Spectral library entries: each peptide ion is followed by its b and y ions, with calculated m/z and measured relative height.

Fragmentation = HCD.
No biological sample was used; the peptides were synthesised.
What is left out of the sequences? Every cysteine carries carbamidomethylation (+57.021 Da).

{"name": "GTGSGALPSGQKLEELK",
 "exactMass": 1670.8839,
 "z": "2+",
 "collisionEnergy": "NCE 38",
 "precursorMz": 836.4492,
 "mass_to_charge": [147.11,159.08,216.10,260.20,303.13,360.15,389.24,431.19,516.29,518.28,544.27,564.82,621.36,631.37,759.46,887.52,944.54,1031.57,1128.63,1241.71,1369.77],
 "rel": [18,12,11,17,3,2,5,7,15,11,4,21,4,20,16,3,12,15,100,8,2],
 "annotation": ["y1","b2","b3","y2","b4","b5","y3","b6","y9++","y4","b7","y10++","y11++","y5","y6","y7","y8","y9","y10","y11","y13"]}

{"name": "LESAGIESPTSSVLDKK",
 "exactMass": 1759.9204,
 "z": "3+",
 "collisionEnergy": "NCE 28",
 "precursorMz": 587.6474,
 "mass_to_charge": [147.11,243.13,275.21,330.17,390.23,401.20,458.22,487.78,503.32,531.30,595.82,652.36,680.87,689.42,700.35,716.39,759.90,776.45,787.38,824.43,877.50,974.55,1061.58,1190.63],
 "rel": [6,51,9,7,2,1,6,10,4,11,13,6,30,3,4,14,100,6,3,20,1,14,12,8],
 "annotation": ["y1","b2","y2","b3","y3","b4","b5","y9++","y4","y10++","y11++","y12++","y13++","y6","b7","y14++","y15++","y7","b8","y16++","y8","y9","y10","y11"]}

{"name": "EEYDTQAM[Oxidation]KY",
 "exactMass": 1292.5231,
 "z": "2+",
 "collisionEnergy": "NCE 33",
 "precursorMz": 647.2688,
 "mass_to_charge": [182.08,259.09,310.18,422.16,457.21,518.23,528.25,537.18,656.31,757.35,766.29,837.33,872.38,1035.45,1164.49],
 "rel": [17,89,100,3,65,6,78,3,29,75,2,6,76,59,4],
 "annotation": ["y1","b2","y2","b3","y3","y8++","y4","b4","y5","y6","b6","b7","y7","y8","y9"]}